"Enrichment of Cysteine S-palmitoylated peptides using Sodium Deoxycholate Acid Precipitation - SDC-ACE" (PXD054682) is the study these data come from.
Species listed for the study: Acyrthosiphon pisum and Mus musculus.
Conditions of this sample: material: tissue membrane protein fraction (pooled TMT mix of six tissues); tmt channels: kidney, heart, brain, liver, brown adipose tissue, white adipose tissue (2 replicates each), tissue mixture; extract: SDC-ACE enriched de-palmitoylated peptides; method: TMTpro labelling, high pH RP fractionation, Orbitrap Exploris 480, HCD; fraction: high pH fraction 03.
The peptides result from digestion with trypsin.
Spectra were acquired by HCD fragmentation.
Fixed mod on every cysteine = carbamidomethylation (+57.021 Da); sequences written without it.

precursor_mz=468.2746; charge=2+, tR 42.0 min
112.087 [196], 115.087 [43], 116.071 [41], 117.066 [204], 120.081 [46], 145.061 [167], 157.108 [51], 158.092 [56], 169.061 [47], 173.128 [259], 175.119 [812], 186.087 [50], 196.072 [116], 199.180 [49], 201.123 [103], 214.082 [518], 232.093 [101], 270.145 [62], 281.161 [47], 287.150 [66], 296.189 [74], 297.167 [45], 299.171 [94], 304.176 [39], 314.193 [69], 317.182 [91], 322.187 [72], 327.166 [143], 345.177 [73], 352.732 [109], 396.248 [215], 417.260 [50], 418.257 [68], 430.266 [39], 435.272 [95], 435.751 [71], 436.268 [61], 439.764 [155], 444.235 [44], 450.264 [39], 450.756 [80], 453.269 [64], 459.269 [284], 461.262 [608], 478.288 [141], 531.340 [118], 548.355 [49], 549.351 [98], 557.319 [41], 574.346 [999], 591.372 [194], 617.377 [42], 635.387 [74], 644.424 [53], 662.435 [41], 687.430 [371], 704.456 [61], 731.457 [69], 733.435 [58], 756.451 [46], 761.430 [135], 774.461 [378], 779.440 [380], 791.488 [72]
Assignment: GSSLLFRR (0.99)
Modified residues: none | Chemical formula: C41H70N14O11 | Species: Mus musculus | Order not shown by the fragments: F6-R7
Identified fragments: y4-NH3 574.346 | y1 175.119 | y3-NH3 461.262 | b3-H2O 214.082 | y6-NH3 774.461 | y5-NH3 687.430 | p-H2O++ 459.269 | SL-CO internal 173.128 | y6++ 396.248 | a2 117.066 | Imm-R-NH3 112.087 | y4 591.372 | b2 145.061 | y7++ 439.764 | b4-H2O 327.166 | y3 478.288 | b7 761.430 | y5++ 352.732 | SL internal 201.123 | b3 232.093 | a4 317.182 | y4++ 296.189 | b4 345.177 | y6 791.488 | y2-NH3 314.193 | y5 704.456 | a7 733.435 | y1-NH3 158.092 | y1-H2O 157.108 | LFR internal 417.260 | Imm-F 120.081 | FR internal 304.176